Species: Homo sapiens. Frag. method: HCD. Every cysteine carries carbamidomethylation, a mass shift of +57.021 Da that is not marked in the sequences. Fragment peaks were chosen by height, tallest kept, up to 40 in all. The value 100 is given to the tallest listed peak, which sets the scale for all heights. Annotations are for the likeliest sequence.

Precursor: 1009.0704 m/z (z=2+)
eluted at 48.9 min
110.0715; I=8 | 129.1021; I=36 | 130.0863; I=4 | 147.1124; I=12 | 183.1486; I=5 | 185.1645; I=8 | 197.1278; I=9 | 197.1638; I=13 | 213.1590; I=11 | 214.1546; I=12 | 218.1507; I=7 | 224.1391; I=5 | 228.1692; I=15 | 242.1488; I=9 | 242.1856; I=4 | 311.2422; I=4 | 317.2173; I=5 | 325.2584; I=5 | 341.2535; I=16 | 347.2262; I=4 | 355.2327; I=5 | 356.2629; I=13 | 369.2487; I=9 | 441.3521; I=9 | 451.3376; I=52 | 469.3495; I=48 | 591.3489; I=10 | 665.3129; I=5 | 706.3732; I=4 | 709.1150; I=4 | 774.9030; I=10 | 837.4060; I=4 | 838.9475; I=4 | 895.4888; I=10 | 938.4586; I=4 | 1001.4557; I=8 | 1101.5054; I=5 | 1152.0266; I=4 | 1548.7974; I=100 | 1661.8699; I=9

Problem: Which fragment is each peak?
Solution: 147.1124 is y1 +K, 347.2262 is y3 +TV, 591.3489 is y5 +ML, 706.3732 is y6 +D, 837.4060 is y7 +M, 938.4586 is y8 +T, 1548.7974 is y14, 774.9030 is y14++, 1661.8699 is y15 +I, 895.4888 is y16++ +K, 228.1692 is b2 +KV, 356.2629 is b3 +K, 469.3495 is b4 +I, 129.1021 is y1-H2O, 130.0863 is y1-NH3, 451.3376 is b4-H2O, 441.3521 is a4, 242.1856 is KI internal, 341.2535 is VKI internal

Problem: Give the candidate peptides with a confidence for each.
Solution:
  KVKIPEGTILTMDMLTVK [99%]

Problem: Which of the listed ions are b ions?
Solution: b2, b3 and b4.